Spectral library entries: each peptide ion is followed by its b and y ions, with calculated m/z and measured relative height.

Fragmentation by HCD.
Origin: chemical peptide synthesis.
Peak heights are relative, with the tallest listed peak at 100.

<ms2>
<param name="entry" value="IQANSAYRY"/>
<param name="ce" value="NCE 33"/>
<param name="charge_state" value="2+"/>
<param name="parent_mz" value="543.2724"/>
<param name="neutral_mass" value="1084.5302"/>
<peakList>
  <ion moz="182.08" I="2" annotation="y1"/>
  <ion moz="242.15" I="24" annotation="b2"/>
  <ion moz="313.19" I="5" annotation="b3"/>
  <ion moz="338.18" I="4" annotation="y2"/>
  <ion moz="387.18" I="1" annotation="y6^2"/>
  <ion moz="486.73" I="1" annotation="y8^2"/>
  <ion moz="501.25" I="9" annotation="y3"/>
  <ion moz="572.28" I="8" annotation="y4"/>
  <ion moz="659.31" I="14" annotation="y5"/>
  <ion moz="773.36" I="27" annotation="y6"/>
  <ion moz="844.39" I="100" annotation="y7"/>
  <ion moz="972.45" I="14" annotation="y8"/>
</peakList>
</ms2>

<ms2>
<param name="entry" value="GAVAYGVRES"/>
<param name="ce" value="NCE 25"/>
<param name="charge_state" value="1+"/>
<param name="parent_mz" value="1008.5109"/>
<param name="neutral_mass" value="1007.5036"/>
<peakList>
  <ion moz="228.13" I="10" annotation="b3"/>
  <ion moz="299.17" I="24" annotation="b4"/>
  <ion moz="391.19" I="20" annotation="y3"/>
  <ion moz="462.23" I="28" annotation="b5"/>
  <ion moz="519.26" I="27" annotation="b6"/>
  <ion moz="547.28" I="18" annotation="y5"/>
  <ion moz="618.32" I="32" annotation="b7"/>
  <ion moz="710.35" I="13" annotation="y6"/>
  <ion moz="774.43" I="48" annotation="b8"/>
  <ion moz="903.47" I="100" annotation="b9"/>
</peakList>
</ms2>

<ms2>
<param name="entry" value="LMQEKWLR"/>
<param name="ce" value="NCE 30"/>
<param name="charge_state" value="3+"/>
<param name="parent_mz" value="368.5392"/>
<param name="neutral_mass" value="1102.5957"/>
<peakList>
  <ion moz="175.12" I="51" annotation="y1"/>
  <ion moz="245.13" I="3" annotation="b2"/>
  <ion moz="288.20" I="47" annotation="y2"/>
  <ion moz="301.69" I="6" annotation="y4^2"/>
  <ion moz="366.21" I="4" annotation="y5^2"/>
  <ion moz="430.24" I="9" annotation="y6^2"/>
  <ion moz="474.28" I="92" annotation="y3"/>
  <ion moz="495.76" I="67" annotation="y7^2"/>
  <ion moz="602.38" I="66" annotation="y4"/>
  <ion moz="731.42" I="100" annotation="y5"/>
  <ion moz="859.48" I="25" annotation="y6"/>
</peakList>
</ms2>

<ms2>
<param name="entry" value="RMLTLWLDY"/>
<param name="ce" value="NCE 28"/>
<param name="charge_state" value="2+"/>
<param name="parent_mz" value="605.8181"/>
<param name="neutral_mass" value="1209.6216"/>
<peakList>
  <ion moz="182.08" I="59" annotation="y1"/>
  <ion moz="297.11" I="67" annotation="y2"/>
  <ion moz="401.23" I="15" annotation="b6^2"/>
  <ion moz="401.23" I="15" annotation="b3"/>
  <ion moz="410.19" I="11" annotation="y3"/>
  <ion moz="502.28" I="9" annotation="b4"/>
  <ion moz="615.36" I="70" annotation="b5"/>
  <ion moz="801.44" I="100" annotation="b6"/>
  <ion moz="914.53" I="91" annotation="b7"/>
  <ion moz="1029.56" I="63" annotation="b8"/>
</peakList>
</ms2>

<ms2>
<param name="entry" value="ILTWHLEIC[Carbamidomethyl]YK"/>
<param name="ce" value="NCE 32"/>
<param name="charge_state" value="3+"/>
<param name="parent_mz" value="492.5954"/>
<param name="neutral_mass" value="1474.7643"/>
<peakList>
  <ion moz="147.11" I="13" annotation="y1"/>
  <ion moz="227.18" I="13" annotation="b2"/>
  <ion moz="310.18" I="16" annotation="y2"/>
  <ion moz="328.22" I="1" annotation="b3"/>
  <ion moz="470.21" I="20" annotation="y3"/>
  <ion moz="481.74" I="100" annotation="y7^2"/>
  <ion moz="574.78" I="23" annotation="y8^2"/>
  <ion moz="583.29" I="18" annotation="y4"/>
  <ion moz="625.31" I="35" annotation="y9^2"/>
  <ion moz="651.36" I="5" annotation="b5"/>
  <ion moz="681.85" I="31" annotation="y10^2"/>
  <ion moz="712.33" I="31" annotation="y5"/>
  <ion moz="825.42" I="53" annotation="y6"/>
  <ion moz="893.49" I="3" annotation="b7"/>
  <ion moz="962.48" I="39" annotation="y7"/>
  <ion moz="1148.56" I="5" annotation="y8"/>
  <ion moz="1249.60" I="1" annotation="y9"/>
</peakList>
</ms2>

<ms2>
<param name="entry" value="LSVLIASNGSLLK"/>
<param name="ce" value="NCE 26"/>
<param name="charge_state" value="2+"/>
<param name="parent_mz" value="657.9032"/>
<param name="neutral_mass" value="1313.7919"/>
<peakList>
  <ion moz="147.11" I="6" annotation="y1"/>
  <ion moz="201.12" I="10" annotation="b2"/>
  <ion moz="260.20" I="4" annotation="y2"/>
  <ion moz="300.19" I="31" annotation="b3"/>
  <ion moz="373.28" I="2" annotation="y3"/>
  <ion moz="413.28" I="38" annotation="b4"/>
  <ion moz="451.77" I="2" annotation="y9^2"/>
  <ion moz="460.31" I="2" annotation="y4"/>
  <ion moz="517.33" I="4" annotation="y5"/>
  <ion moz="526.36" I="11" annotation="b5"/>
  <ion moz="557.85" I="4" annotation="y11^2"/>
  <ion moz="597.40" I="3" annotation="b6"/>
  <ion moz="601.36" I="1" annotation="y12^2"/>
  <ion moz="631.38" I="8" annotation="y6"/>
  <ion moz="718.41" I="38" annotation="y7"/>
  <ion moz="789.45" I="100" annotation="y8"/>
  <ion moz="798.47" I="1" annotation="b8"/>
  <ion moz="855.49" I="1" annotation="b9"/>
  <ion moz="902.53" I="75" annotation="y9"/>
  <ion moz="1015.61" I="42" annotation="y10"/>
  <ion moz="1055.61" I="1" annotation="b11"/>
  <ion moz="1114.68" I="8" annotation="y11"/>
  <ion moz="1168.69" I="1" annotation="b12"/>
  <ion moz="1201.72" I="5" annotation="y12"/>
</peakList>
</ms2>

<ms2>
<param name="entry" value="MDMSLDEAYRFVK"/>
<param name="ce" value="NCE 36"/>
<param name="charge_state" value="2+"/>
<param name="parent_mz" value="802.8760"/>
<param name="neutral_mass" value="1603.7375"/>
<peakList>
  <ion moz="147.11" I="17" annotation="y1"/>
  <ion moz="246.18" I="6" annotation="y2"/>
  <ion moz="247.07" I="100" annotation="b2"/>
  <ion moz="378.12" I="12" annotation="b3"/>
  <ion moz="393.25" I="6" annotation="y3"/>
  <ion moz="456.75" I="1" annotation="y7^2"/>
  <ion moz="465.15" I="10" annotation="b4"/>
  <ion moz="514.26" I="3" annotation="y8^2"/>
  <ion moz="549.35" I="10" annotation="y4"/>
  <ion moz="570.81" I="1" annotation="y9^2"/>
  <ion moz="614.32" I="6" annotation="y10^2"/>
  <ion moz="679.84" I="4" annotation="y11^2"/>
  <ion moz="712.41" I="17" annotation="y5"/>
  <ion moz="783.45" I="34" annotation="y6"/>
  <ion moz="912.49" I="50" annotation="y7"/>
  <ion moz="1027.52" I="65" annotation="y8"/>
  <ion moz="1140.60" I="29" annotation="y9"/>
  <ion moz="1212.50" I="6" annotation="b10"/>
  <ion moz="1227.64" I="41" annotation="y10"/>
  <ion moz="1358.68" I="13" annotation="y11"/>
  <ion moz="1473.70" I="6" annotation="y12"/>
</peakList>
</ms2>

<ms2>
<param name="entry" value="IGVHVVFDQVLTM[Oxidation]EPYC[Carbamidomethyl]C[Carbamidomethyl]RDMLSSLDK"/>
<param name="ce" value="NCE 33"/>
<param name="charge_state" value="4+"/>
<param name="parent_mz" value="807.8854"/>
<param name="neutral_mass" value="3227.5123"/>
<peakList>
  <ion moz="147.11" I="54" annotation="y1"/>
  <ion moz="171.11" I="17" annotation="b2"/>
  <ion moz="262.14" I="36" annotation="y2"/>
  <ion moz="270.18" I="14" annotation="b3"/>
  <ion moz="375.22" I="17" annotation="y3"/>
  <ion moz="407.24" I="20" annotation="b4"/>
  <ion moz="434.24" I="20" annotation="b8^2"/>
  <ion moz="462.26" I="21" annotation="y4"/>
  <ion moz="498.27" I="46" annotation="b9^2"/>
  <ion moz="506.31" I="41" annotation="b5"/>
  <ion moz="547.80" I="15" annotation="b10^2"/>
  <ion moz="549.29" I="17" annotation="y5"/>
  <ion moz="605.38" I="51" annotation="b6"/>
  <ion moz="752.45" I="17" annotation="b7"/>
  <ion moz="793.41" I="32" annotation="y7"/>
  <ion moz="822.86" I="72" annotation="y13^2"/>
  <ion moz="867.47" I="45" annotation="b8"/>
  <ion moz="887.38" I="17" annotation="y14^2"/>
  <ion moz="922.97" I="14" annotation="b16^2"/>
  <ion moz="960.90" I="26" annotation="y15^2"/>
  <ion moz="995.53" I="100" annotation="b9"/>
  <ion moz="1011.43" I="50" annotation="y16^2"/>
  <ion moz="1067.97" I="27" annotation="y17^2"/>
  <ion moz="1094.60" I="41" annotation="b10"/>
</peakList>
</ms2>

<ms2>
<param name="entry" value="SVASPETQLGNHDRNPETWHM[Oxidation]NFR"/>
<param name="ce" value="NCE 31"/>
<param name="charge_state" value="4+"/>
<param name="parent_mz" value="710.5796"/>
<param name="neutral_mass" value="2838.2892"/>
<peakList>
  <ion moz="175.12" I="22" annotation="y1"/>
  <ion moz="187.11" I="87" annotation="b2"/>
  <ion moz="258.14" I="44" annotation="b3"/>
  <ion moz="292.14" I="5" annotation="y4^2"/>
  <ion moz="345.18" I="14" annotation="b4"/>
  <ion moz="360.67" I="5" annotation="y5^2"/>
  <ion moz="436.23" I="5" annotation="y3"/>
  <ion moz="752.35" I="13" annotation="y11^2"/>
  <ion moz="757.02" I="28" annotation="y18^3"/>
  <ion moz="800.03" I="11" annotation="y19^3"/>
  <ion moz="800.38" I="16" annotation="b8"/>
  <ion moz="809.86" I="10" annotation="y12^2"/>
  <ion moz="832.38" I="100" annotation="y20^3"/>
  <ion moz="861.39" I="25" annotation="y21^3"/>
  <ion moz="885.07" I="13" annotation="y22^3"/>
  <ion moz="963.92" I="28" annotation="y15^2"/>
  <ion moz="1020.47" I="19" annotation="y16^2"/>
  <ion moz="1084.50" I="6" annotation="y17^2"/>
  <ion moz="1135.02" I="15" annotation="y18^2"/>
  <ion moz="1248.07" I="6" annotation="y20^2"/>
  <ion moz="1291.58" I="5" annotation="y21^2"/>
</peakList>
</ms2>

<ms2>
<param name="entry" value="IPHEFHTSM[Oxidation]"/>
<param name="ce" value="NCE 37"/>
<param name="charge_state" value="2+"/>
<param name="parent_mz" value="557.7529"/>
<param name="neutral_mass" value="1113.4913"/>
<peakList>
  <ion moz="166.05" I="100" annotation="y1"/>
  <ion moz="211.14" I="25" annotation="b2"/>
  <ion moz="253.09" I="95" annotation="y2"/>
  <ion moz="348.20" I="14" annotation="b3"/>
  <ion moz="354.13" I="24" annotation="y3"/>
  <ion moz="381.19" I="6" annotation="b6^2"/>
  <ion moz="452.68" I="92" annotation="y7^2"/>
  <ion moz="477.25" I="7" annotation="b4"/>
  <ion moz="491.19" I="32" annotation="y4"/>
  <ion moz="501.21" I="56" annotation="y8^2"/>
  <ion moz="624.31" I="12" annotation="b5"/>
  <ion moz="638.26" I="28" annotation="y5"/>
  <ion moz="761.37" I="5" annotation="b6"/>
  <ion moz="767.30" I="50" annotation="y6"/>
  <ion moz="904.36" I="40" annotation="y7"/>
  <ion moz="1001.41" I="8" annotation="y8"/>
</peakList>
</ms2>

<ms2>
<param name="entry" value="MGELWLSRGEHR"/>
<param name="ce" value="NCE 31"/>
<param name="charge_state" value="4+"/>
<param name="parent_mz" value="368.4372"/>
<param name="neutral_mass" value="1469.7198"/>
<peakList>
  <ion moz="156.59" I="2" annotation="y2^2"/>
  <ion moz="175.12" I="45" annotation="y1"/>
  <ion moz="189.07" I="12" annotation="b2"/>
  <ion moz="312.18" I="26" annotation="y2"/>
  <ion moz="318.11" I="22" annotation="b3"/>
  <ion moz="371.19" I="60" annotation="y6^2"/>
  <ion moz="427.73" I="100" annotation="y7^2"/>
  <ion moz="428.23" I="51" annotation="y10^3"/>
  <ion moz="431.20" I="4" annotation="b4"/>
  <ion moz="498.24" I="11" annotation="y4"/>
  <ion moz="520.77" I="54" annotation="y8^2"/>
  <ion moz="577.31" I="29" annotation="y9^2"/>
</peakList>
</ms2>

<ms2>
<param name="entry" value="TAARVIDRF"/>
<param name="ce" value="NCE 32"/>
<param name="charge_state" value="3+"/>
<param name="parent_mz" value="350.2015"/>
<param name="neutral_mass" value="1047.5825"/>
<peakList>
  <ion moz="166.09" I="14" annotation="y1"/>
  <ion moz="173.09" I="10" annotation="b2"/>
  <ion moz="322.19" I="38" annotation="y2"/>
  <ion moz="400.23" I="6" annotation="b4"/>
  <ion moz="403.24" I="16" annotation="y6^2"/>
  <ion moz="437.21" I="18" annotation="y3"/>
  <ion moz="438.76" I="70" annotation="y7^2"/>
  <ion moz="474.27" I="100" annotation="y8^2"/>
  <ion moz="550.30" I="25" annotation="y4"/>
  <ion moz="649.37" I="32" annotation="y5"/>
</peakList>
</ms2>

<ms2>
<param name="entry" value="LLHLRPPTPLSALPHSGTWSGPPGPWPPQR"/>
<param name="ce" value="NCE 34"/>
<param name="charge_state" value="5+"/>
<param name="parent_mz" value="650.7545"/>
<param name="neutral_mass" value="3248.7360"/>
<peakList>
  <ion moz="175.12" I="8" annotation="y1"/>
  <ion moz="200.62" I="1" annotation="y3^2"/>
  <ion moz="227.18" I="6" annotation="b2"/>
  <ion moz="244.16" I="2" annotation="b6^3"/>
  <ion moz="249.15" I="16" annotation="y4^2"/>
  <ion moz="303.18" I="2" annotation="y2"/>
  <ion moz="317.21" I="1" annotation="b5^2"/>
  <ion moz="342.18" I="1" annotation="y5^2"/>
  <ion moz="364.23" I="17" annotation="b3"/>
  <ion moz="365.74" I="2" annotation="b6^2"/>
  <ion moz="390.71" I="12" annotation="y6^2"/>
  <ion moz="400.23" I="22" annotation="y3"/>
  <ion moz="419.22" I="1" annotation="y7^2"/>
  <ion moz="464.79" I="6" annotation="b8^2"/>
  <ion moz="467.75" I="6" annotation="y8^2"/>
  <ion moz="477.32" I="4" annotation="b4"/>
  <ion moz="497.28" I="100" annotation="y4"/>
  <ion moz="513.32" I="3" annotation="b9^2"/>
  <ion moz="516.27" I="20" annotation="y9^2"/>
  <ion moz="548.66" I="2" annotation="b15^3"/>
  <ion moz="569.86" I="6" annotation="b10^2"/>
  <ion moz="577.67" I="1" annotation="b16^3"/>
  <ion moz="596.68" I="2" annotation="b17^3"/>
  <ion moz="613.37" I="5" annotation="b11^2"/>
  <ion moz="630.36" I="6" annotation="b18^3"/>
  <ion moz="633.42" I="5" annotation="b5"/>
  <ion moz="648.89" I="9" annotation="b12^2"/>
  <ion moz="683.36" I="14" annotation="y5"/>
  <ion moz="692.39" I="3" annotation="b19^3"/>
  <ion moz="705.43" I="6" annotation="b13^2"/>
  <ion moz="721.40" I="2" annotation="b20^3"/>
  <ion moz="740.41" I="5" annotation="b21^3"/>
  <ion moz="780.42" I="21" annotation="y6"/>
  <ion moz="822.49" I="2" annotation="b15^2"/>
  <ion moz="837.44" I="18" annotation="y7"/>
  <ion moz="928.57" I="5" annotation="b8"/>
  <ion moz="934.49" I="45" annotation="y8"/>
  <ion moz="945.04" I="2" annotation="b18^2"/>
  <ion moz="1038.08" I="1" annotation="b19^2"/>
  <ion moz="1110.11" I="4" annotation="b21^2"/>
  <ion moz="1296.78" I="2" annotation="b12"/>
  <ion moz="1409.86" I="4" annotation="b13"/>
</peakList>
</ms2>

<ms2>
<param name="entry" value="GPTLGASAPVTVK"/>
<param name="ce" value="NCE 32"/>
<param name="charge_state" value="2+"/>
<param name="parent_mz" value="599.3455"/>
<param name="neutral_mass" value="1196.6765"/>
<peakList>
  <ion moz="147.11" I="7" annotation="y1"/>
  <ion moz="155.08" I="26" annotation="b2"/>
  <ion moz="246.18" I="4" annotation="y2"/>
  <ion moz="256.13" I="64" annotation="b3"/>
  <ion moz="347.23" I="15" annotation="y3"/>
  <ion moz="369.21" I="7" annotation="b4"/>
  <ion moz="426.23" I="3" annotation="b5"/>
  <ion moz="446.30" I="1" annotation="y4"/>
  <ion moz="471.78" I="1" annotation="y10^2"/>
  <ion moz="497.27" I="2" annotation="b6"/>
  <ion moz="543.35" I="37" annotation="y5"/>
  <ion moz="570.83" I="4" annotation="y12^2"/>
  <ion moz="584.30" I="3" annotation="b7"/>
  <ion moz="614.39" I="12" annotation="y6"/>
  <ion moz="655.34" I="1" annotation="b8"/>
  <ion moz="701.42" I="27" annotation="y7"/>
  <ion moz="752.39" I="1" annotation="b9"/>
  <ion moz="772.46" I="22" annotation="y8"/>
  <ion moz="829.48" I="100" annotation="y9"/>
  <ion moz="851.46" I="1" annotation="b10"/>
  <ion moz="942.56" I="24" annotation="y10"/>
  <ion moz="952.51" I="1" annotation="b11"/>
  <ion moz="1043.61" I="13" annotation="y11"/>
</peakList>
</ms2>